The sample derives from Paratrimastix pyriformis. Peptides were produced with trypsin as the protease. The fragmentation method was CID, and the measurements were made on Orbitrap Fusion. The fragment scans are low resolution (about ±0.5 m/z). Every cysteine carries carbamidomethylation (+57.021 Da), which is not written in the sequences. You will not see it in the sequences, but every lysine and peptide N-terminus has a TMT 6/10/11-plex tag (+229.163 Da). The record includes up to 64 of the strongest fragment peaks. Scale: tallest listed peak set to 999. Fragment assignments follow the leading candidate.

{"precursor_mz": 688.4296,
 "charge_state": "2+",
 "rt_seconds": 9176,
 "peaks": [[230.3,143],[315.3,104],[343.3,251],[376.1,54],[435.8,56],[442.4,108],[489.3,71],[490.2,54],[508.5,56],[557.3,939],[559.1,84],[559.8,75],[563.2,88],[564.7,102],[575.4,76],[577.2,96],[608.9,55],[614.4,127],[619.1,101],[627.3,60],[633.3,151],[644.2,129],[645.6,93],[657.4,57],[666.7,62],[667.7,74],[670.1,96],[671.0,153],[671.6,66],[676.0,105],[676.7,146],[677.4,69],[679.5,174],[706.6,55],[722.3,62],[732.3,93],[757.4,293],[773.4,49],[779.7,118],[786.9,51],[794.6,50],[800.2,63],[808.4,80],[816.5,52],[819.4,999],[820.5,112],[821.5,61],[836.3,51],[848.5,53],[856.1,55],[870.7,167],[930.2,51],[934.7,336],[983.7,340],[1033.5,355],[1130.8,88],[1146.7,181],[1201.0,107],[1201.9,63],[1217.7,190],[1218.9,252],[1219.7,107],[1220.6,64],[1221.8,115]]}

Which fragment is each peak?
315.3 = a1, 343.3 = b1, 376.1 = y3-17, 442.4 = b2, 489.3 = y4-17, 557.3 = b3, 644.2 = b4, 679.5 = prec-18^2+, 732.3 = y6, 757.4 = b5, 819.4 = y7, 820.5 = y7 isotope, 870.7 = b6, 934.7 = y8, 983.7 = b7, 1033.5 = y9, 1130.8 = b8

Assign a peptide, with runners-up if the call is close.
LVDSILLFAR
Confidence: very high

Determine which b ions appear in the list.
b1, b2, b3, b4, b5, b6, b7 and b8.

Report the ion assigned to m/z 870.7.
m/z 870.7 is b6: the first 6 residues (LVDSIL), charge 1+.